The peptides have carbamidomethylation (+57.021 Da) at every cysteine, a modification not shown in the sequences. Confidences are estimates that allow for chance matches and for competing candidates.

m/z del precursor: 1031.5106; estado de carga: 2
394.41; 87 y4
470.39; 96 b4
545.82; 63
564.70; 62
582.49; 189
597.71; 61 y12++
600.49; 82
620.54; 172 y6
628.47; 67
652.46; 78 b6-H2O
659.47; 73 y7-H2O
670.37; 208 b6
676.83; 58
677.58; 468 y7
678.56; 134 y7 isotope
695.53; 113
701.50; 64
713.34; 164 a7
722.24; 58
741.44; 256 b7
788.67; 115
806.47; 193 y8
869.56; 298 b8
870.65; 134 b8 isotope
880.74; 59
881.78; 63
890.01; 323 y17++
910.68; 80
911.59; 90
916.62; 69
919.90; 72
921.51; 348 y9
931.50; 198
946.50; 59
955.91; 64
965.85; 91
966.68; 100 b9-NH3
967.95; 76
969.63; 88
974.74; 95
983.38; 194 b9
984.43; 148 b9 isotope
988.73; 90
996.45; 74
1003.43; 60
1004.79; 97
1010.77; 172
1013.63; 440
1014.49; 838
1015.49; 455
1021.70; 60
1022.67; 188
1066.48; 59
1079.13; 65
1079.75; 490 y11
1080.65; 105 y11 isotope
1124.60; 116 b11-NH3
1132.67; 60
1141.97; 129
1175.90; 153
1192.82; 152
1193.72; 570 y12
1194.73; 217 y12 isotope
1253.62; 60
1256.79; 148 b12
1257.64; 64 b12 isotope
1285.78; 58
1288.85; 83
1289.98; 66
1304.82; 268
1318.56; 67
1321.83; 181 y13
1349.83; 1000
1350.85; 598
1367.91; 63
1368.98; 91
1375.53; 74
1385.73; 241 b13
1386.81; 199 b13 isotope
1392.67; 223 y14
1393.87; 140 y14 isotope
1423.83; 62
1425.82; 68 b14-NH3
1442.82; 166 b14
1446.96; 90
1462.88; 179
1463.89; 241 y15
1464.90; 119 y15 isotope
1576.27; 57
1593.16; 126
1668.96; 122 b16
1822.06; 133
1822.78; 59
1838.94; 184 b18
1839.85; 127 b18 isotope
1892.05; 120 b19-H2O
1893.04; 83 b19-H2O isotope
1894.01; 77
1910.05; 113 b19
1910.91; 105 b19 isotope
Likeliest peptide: LAVWEAAQNGTDEGPEGLAK[Label:13C(6)] (almost certain, 99%)
Mods: a heavy SILAC label on K20
Elemental formula: C83[13C]6H138N24O32
Precursor error: -2.1 ppm
Intensity explained: 48%
Bonds covered: 14 of 19
Species: Mus musculus

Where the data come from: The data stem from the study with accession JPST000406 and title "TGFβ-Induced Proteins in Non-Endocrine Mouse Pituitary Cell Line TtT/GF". Material from Mus musculus was analysed. The study asks which proteins are induced by TGFβ in the mouse pituitary cell line TtT/GF, which has folliculostellate and pericyte-like properties. SILAC was used: vehicle-treated cells in light medium were mixed with heavy-labelled cells treated with TGFβ or with the TGFβ receptor I inhibitor SB431542, in three experiments, with fractionated samples measured twice. The sample: strain: TtT/GF; material: cultured cells; silac mix: vehicle (light) and TGFβ (heavy); fraction: fraction 2. Digestion protease: trypsin. Mass spectrometer: LTQ Orbitrap. MS2 resolution: low (0.5 m/z tolerance).